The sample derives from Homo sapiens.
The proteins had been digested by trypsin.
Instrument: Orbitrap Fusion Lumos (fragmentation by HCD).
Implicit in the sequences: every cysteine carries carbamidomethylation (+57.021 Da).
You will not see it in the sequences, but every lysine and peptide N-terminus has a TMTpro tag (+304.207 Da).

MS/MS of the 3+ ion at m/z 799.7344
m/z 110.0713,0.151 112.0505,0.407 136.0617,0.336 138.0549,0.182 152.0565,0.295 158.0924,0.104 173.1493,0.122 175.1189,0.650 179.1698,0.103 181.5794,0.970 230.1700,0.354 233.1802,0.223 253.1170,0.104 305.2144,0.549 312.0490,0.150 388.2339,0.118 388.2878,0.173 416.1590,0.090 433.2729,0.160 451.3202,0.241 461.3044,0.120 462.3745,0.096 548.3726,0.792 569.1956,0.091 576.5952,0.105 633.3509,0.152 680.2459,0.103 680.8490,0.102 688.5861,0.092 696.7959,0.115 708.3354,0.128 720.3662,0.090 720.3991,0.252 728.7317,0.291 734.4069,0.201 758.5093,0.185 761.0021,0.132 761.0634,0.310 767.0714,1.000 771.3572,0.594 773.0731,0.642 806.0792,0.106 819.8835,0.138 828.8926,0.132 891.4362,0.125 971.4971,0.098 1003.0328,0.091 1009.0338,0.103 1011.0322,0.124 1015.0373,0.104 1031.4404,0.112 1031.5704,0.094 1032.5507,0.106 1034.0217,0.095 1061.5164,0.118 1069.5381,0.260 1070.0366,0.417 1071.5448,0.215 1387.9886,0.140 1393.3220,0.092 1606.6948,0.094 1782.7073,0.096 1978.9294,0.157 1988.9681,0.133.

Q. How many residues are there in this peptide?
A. 15 residues.

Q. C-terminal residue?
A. K, lysine.

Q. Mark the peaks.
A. p-H3PO4³⁺ at 767.0714 | y2 at 548.3726 | b11-H3PO4²⁺ at 771.3572 | cleaved tag at 305.2144 | y1 at 451.3202 | y4 at 758.5093 | b1 at 433.2729 | b3 at 633.3509 | H immonium at 110.0713 | b12-H3PO4²⁺ at 819.8835 | b9²⁺ at 708.3354 | b5 at 891.4362

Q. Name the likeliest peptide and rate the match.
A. QAEEECAHRGS(ph)PLPK (0.99)

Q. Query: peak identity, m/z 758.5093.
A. The peak at m/z 758.5093 is the ion y4, which here means the last 4 residues (PLPK), charge 1+.

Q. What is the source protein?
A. Deoxynucleotidyltransferase terminal-interacting protein 1 (DNTTIP1, Q9H147), residues 151 to 165.